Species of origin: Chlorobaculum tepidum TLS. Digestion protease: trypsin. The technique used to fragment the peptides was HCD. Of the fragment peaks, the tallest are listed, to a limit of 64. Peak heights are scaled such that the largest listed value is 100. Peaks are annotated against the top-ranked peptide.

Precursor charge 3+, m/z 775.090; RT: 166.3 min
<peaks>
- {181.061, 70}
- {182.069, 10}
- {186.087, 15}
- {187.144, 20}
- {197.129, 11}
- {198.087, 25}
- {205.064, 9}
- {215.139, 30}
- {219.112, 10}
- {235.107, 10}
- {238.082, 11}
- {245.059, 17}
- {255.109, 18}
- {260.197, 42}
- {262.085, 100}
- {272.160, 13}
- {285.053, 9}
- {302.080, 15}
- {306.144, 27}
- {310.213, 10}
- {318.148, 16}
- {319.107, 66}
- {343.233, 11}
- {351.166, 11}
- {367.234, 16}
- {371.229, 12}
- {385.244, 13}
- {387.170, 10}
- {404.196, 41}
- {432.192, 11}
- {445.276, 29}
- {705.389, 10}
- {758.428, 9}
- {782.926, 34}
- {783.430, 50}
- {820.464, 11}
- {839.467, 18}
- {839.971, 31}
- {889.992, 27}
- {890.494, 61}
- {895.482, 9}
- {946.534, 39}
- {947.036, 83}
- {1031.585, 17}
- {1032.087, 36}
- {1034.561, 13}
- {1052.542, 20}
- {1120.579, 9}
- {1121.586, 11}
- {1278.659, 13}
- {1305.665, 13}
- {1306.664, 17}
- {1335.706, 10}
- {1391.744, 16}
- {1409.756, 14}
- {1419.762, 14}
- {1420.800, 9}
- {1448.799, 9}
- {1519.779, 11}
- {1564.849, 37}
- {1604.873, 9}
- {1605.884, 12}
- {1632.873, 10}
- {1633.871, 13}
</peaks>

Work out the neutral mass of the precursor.
2322.248 Da = 3 × (m/z − 1.00728).

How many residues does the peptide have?
21 residues.

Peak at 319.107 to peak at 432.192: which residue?
Subtraction gives 113.085, which matches the residue mass of leucine or isoleucine (L/I) (113.084).

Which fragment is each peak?
y2 +IK = 260.197, y4 +GQ = 445.276, y9 = 1052.542, y14 = 1564.849, y14^2 = 782.926, y15^2 +I = 839.467, y16^2 +T = 889.992, y17^2 +L = 946.534, y19^2 +GI = 1031.585, b2 +NM(ox) = 262.085, b3 +G = 319.107, b4 +I = 432.192, y3-NH3 = 371.229, b2-CH4SO = 198.087, b2-NH3 = 245.059, b3-CH4SO = 255.109, b3-NH3 = 302.080, a4 = 404.196, internal-TIG = 272.160, internal-M(ox)GI = 318.148, internal-GILT = 385.244, y14^2 13C = 783.430, y15^2 13C = 839.971, y17^2 13C = 947.036, y19^2 13C = 1032.087

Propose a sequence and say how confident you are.
NM(ox)GILTIGVVTRPFSFEGQIK
Est. probability: 0.99

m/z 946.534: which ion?
For m/z 946.534, the assignment is y17^2: the last 17 residues (LTIGVVTRPFSFEGQIK), charge 2+.

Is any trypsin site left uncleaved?
None were missed.